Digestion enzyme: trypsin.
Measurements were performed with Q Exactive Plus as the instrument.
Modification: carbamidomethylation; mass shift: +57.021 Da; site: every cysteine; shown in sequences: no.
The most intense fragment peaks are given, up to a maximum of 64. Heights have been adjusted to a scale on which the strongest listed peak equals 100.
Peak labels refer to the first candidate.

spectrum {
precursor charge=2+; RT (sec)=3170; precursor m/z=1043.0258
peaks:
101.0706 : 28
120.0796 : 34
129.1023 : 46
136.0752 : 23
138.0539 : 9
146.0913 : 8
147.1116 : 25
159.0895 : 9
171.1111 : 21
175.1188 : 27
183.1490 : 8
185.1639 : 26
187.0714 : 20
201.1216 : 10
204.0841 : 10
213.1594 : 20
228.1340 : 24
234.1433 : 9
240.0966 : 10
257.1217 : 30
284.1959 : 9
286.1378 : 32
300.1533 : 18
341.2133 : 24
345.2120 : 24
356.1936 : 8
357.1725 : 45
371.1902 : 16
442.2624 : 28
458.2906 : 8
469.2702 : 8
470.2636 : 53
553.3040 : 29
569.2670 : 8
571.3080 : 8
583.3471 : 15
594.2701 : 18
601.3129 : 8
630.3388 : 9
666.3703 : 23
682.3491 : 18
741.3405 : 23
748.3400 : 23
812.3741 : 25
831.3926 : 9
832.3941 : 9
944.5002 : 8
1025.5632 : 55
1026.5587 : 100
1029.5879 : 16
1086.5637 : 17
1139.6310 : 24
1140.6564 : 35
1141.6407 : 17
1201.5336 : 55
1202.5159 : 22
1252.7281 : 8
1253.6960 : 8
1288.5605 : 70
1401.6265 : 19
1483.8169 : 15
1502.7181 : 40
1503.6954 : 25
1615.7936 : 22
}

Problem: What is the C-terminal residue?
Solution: Lysine, i.e. K.

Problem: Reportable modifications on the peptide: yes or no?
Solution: None.

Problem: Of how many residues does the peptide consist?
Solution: Residues: 20.

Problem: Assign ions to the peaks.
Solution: y1 = 147.1116 | y2 = 234.1433 | y6 = 594.2701 | y7 = 741.3405 | y8 = 812.3741 | y11 = 1201.5336 | y12 = 1288.5605 | y13 = 1401.6265 | y14 = 1502.7181 | y15 = 1615.7936 | b2 = 187.0714 | b3 = 286.1378 | b4 = 357.1725 | b5 = 470.2636 | b6 = 583.3471 | y1-H2O = 129.1023 | b7-H2O = 666.3703 | a5 = 442.2624 | internal VAL = 284.1959 | internal EVA = 300.1533 | F immonium = 120.0796 | Y immonium = 136.0752

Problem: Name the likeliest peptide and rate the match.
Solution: GEVALITISPEYAFGSSESK 99%